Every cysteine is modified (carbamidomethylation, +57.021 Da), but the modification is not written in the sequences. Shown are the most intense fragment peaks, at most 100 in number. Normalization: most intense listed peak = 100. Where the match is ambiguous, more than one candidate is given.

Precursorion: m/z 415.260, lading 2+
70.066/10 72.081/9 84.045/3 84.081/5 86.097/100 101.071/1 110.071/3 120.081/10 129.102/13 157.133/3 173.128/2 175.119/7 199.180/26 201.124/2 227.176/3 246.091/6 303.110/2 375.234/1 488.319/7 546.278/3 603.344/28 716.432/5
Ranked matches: {"LLDLSLR": "very strong"}
Molecular formula: C37H68N10O11; Calculated monoisotopic mass: 828.5069 Da; Intensity explained: 72%; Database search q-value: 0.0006; Organism: Pseudomonas putida; Neutral mass: 828.505 Da; Order not shown by the fragments: S5-L6
Fragment annotation: {"imm. L/I": 86.097, "y5": 603.344, "a2": 199.180, "y4": 488.319, "y1": 175.119, "y6": 716.432, "b2": 227.176, "internal LS-CO": 173.128, "internal LS": 201.124, "y3": 375.234}

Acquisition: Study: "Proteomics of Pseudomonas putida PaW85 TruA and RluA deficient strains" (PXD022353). The sample was prepared from Pseudomonas putida KT2440. Experimental condition: strain: PaW85 (KT2440 isogenic); material: whole cells; genotype: truA deletion; medium: M9 glucose + casamino acids; time: mid-log phase. Digestion of the proteins employed trypsin. These spectra were measured on LTQ Orbitrap XL.